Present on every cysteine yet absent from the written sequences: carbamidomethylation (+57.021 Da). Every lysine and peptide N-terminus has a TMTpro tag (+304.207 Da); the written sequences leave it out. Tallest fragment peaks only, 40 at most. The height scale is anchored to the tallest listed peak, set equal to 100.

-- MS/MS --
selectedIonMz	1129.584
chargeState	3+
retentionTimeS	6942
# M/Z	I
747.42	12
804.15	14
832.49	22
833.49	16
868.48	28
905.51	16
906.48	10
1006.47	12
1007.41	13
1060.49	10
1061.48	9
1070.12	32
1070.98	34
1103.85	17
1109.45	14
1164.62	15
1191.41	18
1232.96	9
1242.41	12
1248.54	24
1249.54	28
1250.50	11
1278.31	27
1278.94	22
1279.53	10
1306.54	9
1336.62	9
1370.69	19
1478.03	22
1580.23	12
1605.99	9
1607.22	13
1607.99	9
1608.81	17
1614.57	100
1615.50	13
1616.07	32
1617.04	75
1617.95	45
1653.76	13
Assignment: EGLLDVEKLECEDELTGAEISCLR, strong
Mods: only the fixed ones
Molecular formula: C131[13C]14H242N32[15N]4O51S2
Intensity explained: 26%
Backbone bonds with an ion: 8 of 23
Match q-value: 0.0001
Protein match: Guanylate cyclase soluble subunit beta-1 (Gucy1b1, O54865)
Location: 282-305
Protein's organism: Mus musculus
Order not shown by the fragments: E1-D5, V6-E7, K8-L9, E10-D13, E14-L15, G17-E19, I20-L23
Annotation: y8 (905.51), y9 (1006.47), y11 (1248.54), y19 2+ (1278.31), b5 (832.49), b7 (1060.49), b9 (1605.99), b13 2+ (1070.12), b15 2+ (1191.41), b19 2+ (1370.69), b23 2+ (1607.22), y8 isotope (906.48)

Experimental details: The sample analysed here came from Mus musculus. Protein cleavage by trypsin. For these measurements the instrument was Orbitrap Eclipse and fragmentation was done by CID. Fragment masses are of low resolution, good to about 0.5 m/z.